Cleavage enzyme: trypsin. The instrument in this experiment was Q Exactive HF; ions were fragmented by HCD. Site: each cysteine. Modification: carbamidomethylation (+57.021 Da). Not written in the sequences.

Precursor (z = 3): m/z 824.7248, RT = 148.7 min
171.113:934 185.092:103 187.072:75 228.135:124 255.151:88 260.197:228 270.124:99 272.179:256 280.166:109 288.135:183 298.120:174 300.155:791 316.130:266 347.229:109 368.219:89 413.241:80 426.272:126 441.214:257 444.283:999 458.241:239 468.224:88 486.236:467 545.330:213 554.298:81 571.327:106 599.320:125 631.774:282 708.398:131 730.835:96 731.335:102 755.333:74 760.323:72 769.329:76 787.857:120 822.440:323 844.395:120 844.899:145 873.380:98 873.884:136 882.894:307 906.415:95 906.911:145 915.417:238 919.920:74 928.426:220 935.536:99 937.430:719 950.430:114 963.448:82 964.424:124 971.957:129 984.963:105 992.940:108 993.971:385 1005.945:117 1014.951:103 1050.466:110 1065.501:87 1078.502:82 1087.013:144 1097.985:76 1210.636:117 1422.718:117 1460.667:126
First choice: GLEWIGEINPDSSTINYTPSLK + a calcium ion in place of two protons (+37.947 Da) (site open), probability 90%
Measured neutral mass: 2471.153 Da
Peak assignments:
171.11	b2
185.09	internal PS
187.07	internal GE
228.14	internal IN
260.20	y2
288.14	internal EW-CO
298.12	internal EW-H2O
300.16	b3
316.13	internal EW
347.23	y3
413.24	internal IGEI
426.27	y4-H2O
444.28	y4
458.24	a4
468.22	b4-H2O
486.24	b4
545.33	y5
571.33	a5
599.32	b5
708.40	y6
730.84	y13++
731.34	y13++ 13C
787.86	y14++
822.44	y7
844.40	y15++
844.90	y15++ 13C
928.43	y17-H2O++
937.43	y17++
984.96	y18-H2O++
993.97	y18++
1078.50	y19-NH3++
1087.01	y19++
1210.64	y11
1460.67	y13